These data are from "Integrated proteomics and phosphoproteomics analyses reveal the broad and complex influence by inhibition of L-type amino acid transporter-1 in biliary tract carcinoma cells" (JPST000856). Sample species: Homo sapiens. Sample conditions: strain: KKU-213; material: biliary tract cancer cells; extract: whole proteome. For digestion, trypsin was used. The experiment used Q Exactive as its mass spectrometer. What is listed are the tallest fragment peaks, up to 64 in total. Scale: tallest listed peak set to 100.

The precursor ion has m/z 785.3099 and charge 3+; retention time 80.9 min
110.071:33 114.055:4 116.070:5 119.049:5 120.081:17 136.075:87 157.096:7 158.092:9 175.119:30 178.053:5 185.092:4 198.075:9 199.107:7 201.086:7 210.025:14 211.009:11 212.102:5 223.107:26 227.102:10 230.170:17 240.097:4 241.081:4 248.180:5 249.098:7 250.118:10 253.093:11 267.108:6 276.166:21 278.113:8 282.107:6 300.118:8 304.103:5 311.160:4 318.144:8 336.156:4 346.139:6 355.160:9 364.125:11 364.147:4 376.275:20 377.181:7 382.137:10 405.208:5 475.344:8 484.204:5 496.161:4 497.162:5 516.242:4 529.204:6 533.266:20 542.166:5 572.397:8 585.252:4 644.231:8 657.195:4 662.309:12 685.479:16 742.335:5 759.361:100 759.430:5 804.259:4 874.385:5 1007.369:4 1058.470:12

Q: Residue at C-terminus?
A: It is arginine (R).

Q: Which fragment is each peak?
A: {"175.12": "y1 +R", "276.17": "y2 +T", "405.21": "y3 +E", "533.27": "y4 +Q", "662.31": "y5 +E", "759.36": "y6 +P", "874.39": "y7 +D", "1058.47": "y9 +PS", "114.06": "b1 +[+42.0106]-A", "201.09": "b2 +S", "364.15": "b3 +Y", "1007.37": "b8", "158.09": "y1-NH3", "516.24": "y4-NH3", "742.34": "y6-NH3", "585.25": "y10-H2O++", "346.14": "b3-H2O", "336.16": "a3", "157.10": "internal PS-CO", "185.09": "internal PS", "199.11": "internal EP-CO", "227.10": "internal EP", "249.10": "internal EH-H2O", "253.09": "internal HD", "267.11": "internal EH", "282.11": "internal PSD-H2O", "300.12": "internal PSD", "355.16": "internal PEQ", "364.13": "internal DEH-H2O", "382.14": "internal DEH", "484.20": "internal PEQE", "497.16": "internal DEHD", "529.20": "internal FDEH", "542.17": "internal EHDC[+57.0215]", "110.07": "imm(H)", "120.08": "imm(F)", "136.08": "imm(Y)"}

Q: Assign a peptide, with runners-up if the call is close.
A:
1) [+42.0106]-ASYFDEHDC[+57.0215]EPSDPEQETR: 0.99

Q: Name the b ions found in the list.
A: b1, b2, b3 and b8.